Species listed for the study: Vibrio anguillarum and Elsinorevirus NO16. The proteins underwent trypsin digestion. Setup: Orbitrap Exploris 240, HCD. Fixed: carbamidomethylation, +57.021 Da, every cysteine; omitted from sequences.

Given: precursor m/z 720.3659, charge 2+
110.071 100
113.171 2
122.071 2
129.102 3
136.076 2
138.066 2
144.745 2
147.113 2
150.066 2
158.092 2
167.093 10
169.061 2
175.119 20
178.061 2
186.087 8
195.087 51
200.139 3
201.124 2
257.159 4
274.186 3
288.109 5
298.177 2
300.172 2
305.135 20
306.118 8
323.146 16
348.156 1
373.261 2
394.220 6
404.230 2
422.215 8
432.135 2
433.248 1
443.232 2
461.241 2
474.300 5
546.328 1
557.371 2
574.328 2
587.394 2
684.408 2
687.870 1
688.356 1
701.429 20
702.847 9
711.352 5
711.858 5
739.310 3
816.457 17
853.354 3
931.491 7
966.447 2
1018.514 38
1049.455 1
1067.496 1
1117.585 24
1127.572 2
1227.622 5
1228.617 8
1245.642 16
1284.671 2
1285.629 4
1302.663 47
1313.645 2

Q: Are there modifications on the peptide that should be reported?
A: Negative.

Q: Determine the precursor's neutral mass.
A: First m/z − 1.00728, then × 2: 1438.717 Da.

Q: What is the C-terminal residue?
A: Arginine, symbol R.

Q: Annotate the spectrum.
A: {"110.071": "immonium H", "158.092": "y1-NH3", "167.093": "a2", "175.119": "y1", "186.087": "int GQ", "195.087": "b2", "201.124": "int TV", "257.159": "y2-NH3", "274.186": "y2", "305.135": "b3-H2O", "306.118": "b3-NH3", "323.146": "b3", "373.261": "y3", "394.220": "a4", "422.215": "b4", "432.135": "int SDDN", "474.300": "y4", "587.394": "y5", "684.408": "y6-NH3", "701.429": "y6", "711.352": "prec-H2O 2+", "711.858": "prec-NH3 2+", "816.457": "y7", "931.491": "y8", "1018.514": "y9", "1049.455": "b10-H2O", "1117.585": "y10", "1227.622": "y11-H2O", "1228.617": "y11-NH3", "1245.642": "y11", "1285.629": "y12-NH3", "1302.663": "y12"}

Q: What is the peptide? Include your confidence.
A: HGQVSDDNITVVR
Certainty: confident, 99%

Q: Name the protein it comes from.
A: 6,7-dimethyl-8-ribityllumazine synthase (ribE, A0A191W5V5, Vibrio anguillarum), residues 41 to 53.

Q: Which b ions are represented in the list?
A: b2, b3 and b4.

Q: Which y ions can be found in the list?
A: y1, y2, y3, y4, y5, y6, y7, y8, y9, y10, y11 and y12.